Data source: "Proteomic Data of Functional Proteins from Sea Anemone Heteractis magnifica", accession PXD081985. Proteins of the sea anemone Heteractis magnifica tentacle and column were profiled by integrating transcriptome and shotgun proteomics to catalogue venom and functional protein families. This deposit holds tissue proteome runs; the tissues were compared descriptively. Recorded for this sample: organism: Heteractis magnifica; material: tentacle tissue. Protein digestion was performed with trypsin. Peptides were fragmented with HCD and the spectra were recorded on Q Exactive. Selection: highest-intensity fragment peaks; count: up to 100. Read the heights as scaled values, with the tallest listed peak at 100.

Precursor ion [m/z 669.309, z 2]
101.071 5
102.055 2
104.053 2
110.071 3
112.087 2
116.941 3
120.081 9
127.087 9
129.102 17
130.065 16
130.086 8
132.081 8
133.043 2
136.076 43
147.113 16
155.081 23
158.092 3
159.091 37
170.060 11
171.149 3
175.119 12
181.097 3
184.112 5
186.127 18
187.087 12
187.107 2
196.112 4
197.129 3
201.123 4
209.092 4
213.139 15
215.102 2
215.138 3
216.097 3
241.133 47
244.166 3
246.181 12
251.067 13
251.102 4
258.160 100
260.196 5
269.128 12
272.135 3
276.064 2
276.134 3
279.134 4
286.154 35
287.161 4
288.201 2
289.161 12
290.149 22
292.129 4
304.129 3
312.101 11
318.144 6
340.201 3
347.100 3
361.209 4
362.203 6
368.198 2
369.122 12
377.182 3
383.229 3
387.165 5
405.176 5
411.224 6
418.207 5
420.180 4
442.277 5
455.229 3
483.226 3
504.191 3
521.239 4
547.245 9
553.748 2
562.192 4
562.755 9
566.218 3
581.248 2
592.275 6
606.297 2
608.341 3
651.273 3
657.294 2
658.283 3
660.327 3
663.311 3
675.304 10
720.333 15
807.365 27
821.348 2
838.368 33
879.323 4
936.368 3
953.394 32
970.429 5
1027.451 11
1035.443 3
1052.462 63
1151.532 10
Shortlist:
* WVVDYQEENR | 0.99
Mods: none | Chemical formula: C59H84N16O20 | Theoretical neutral mass: 1336.6048 Da | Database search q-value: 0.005
Peaks accounted for: 101.071 = immonium Q, 102.055 = immonium E, 112.087 = immonium R-NH3, 136.076 = immonium Y, 158.092 = y1-NH3, 159.091 = immonium W, 175.119 = y1, 187.107 = int(VD-CO), 215.102 = int(VD), 258.160 = a2, 272.135 = y2-NH3, 286.154 = b2, 289.161 = y2, 292.129 = int(YQ), 418.207 = y3, 547.245 = y4, 657.294 = y5-H2O, 658.283 = y5-NH3, 663.311 = b5, 675.304 = y5, 821.348 = y6-NH3, 838.368 = y6, 936.368 = y7-NH3, 953.394 = y7, 1035.443 = y8-NH3, 1052.462 = y8, 1151.532 = y9